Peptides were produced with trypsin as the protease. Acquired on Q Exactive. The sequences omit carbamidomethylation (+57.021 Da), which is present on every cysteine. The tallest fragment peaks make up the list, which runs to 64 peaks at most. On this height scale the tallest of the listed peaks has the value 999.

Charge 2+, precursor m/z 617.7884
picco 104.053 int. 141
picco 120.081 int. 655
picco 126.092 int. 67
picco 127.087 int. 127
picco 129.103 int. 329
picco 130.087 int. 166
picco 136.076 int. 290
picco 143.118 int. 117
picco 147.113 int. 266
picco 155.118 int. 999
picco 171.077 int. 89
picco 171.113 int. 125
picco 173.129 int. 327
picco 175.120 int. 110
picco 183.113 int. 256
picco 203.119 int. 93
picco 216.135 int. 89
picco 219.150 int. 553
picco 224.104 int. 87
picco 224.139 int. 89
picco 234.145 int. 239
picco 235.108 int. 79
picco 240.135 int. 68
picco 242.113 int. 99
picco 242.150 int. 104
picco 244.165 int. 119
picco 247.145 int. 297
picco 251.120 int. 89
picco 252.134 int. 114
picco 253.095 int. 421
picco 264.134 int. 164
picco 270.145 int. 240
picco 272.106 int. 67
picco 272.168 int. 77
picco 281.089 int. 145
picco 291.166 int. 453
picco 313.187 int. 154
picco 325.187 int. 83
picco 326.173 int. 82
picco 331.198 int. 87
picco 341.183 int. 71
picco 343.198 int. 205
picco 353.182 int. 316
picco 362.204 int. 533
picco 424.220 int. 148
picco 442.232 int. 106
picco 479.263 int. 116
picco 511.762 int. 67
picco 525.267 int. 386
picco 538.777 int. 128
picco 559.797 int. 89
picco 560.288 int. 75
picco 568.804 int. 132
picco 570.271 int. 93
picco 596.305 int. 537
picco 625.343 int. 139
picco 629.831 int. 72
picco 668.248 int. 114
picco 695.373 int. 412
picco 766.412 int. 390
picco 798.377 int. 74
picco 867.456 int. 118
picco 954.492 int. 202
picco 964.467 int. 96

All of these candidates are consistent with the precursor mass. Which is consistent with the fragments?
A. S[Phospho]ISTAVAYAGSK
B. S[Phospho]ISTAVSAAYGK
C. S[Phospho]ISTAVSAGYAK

A, namely S[Phospho]ISTAVAYAGSK.

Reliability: 99%
Matched peaks: 147.113 is y1, 234.145 is y2, 291.166 is y3, 362.204 is y4, 525.267 is y5, 596.305 is y6, 695.373 is y7, 766.412 is y8, 867.456 is y9, 954.492 is y10, 281.089 is b2, 129.103 is y1-18, 130.087 is y1-17, 216.135 is y2-18, 183.113 is b2-98, 270.145 is b3-98, 442.232 is b5-98, 253.095 is a2, 568.804 is precursor-98^2, 143.118 is int. AV-28, 171.113 is int. AV, 235.108 is int. AY, 242.150 is int. AVA, 343.198 is int. TAVA, 136.076 is Imm-Y